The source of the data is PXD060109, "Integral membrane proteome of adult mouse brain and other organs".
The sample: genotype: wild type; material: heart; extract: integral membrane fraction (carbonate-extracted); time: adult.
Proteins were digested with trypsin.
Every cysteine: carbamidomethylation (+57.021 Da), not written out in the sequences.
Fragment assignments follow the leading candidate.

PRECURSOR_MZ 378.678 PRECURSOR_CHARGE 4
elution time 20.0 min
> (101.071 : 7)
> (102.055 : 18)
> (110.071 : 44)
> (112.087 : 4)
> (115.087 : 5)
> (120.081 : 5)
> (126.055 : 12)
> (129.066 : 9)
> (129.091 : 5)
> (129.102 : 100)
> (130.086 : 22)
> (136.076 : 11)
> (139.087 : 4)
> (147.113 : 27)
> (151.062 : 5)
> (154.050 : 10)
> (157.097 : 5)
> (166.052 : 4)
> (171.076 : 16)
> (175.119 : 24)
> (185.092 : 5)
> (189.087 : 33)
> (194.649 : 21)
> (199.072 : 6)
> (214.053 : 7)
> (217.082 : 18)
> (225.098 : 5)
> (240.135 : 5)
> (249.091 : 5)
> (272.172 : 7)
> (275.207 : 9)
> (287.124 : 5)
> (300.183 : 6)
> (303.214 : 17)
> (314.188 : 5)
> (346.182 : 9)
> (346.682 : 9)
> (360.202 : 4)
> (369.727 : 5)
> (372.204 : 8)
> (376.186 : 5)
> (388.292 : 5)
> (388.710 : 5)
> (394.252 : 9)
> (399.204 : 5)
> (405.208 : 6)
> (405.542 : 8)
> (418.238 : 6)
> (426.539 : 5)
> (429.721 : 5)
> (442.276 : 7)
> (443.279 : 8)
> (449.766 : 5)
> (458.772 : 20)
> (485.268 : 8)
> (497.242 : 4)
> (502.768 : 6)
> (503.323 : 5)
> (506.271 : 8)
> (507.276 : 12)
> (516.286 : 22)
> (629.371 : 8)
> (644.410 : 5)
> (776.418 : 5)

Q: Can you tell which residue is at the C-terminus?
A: K (lysine).

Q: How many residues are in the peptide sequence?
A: A total of 13 residues.

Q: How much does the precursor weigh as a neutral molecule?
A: 1510.683 Da, found by subtracting 1.00728 from the m/z and multiplying the difference by 4.

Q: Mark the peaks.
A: 147.113 y1, 275.207 y2, 388.292 y3, 194.649 y3^2, 503.323 y4, 360.202 y6^2, 776.418 y7, 388.710 y7^2, 217.082 b2, 129.102 y1-18, 130.086 y1-17, 199.072 b2-18, 189.087 a2, 102.055 imm E

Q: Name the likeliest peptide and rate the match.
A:
#1 SEEDM(+15.99)KGSEDLKK	near certain, 99%

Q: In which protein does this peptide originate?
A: Myoglobin (Mb, P04247), residues 52 to 64.

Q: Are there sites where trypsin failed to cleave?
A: 2; cleavage was missed after K6 and K12.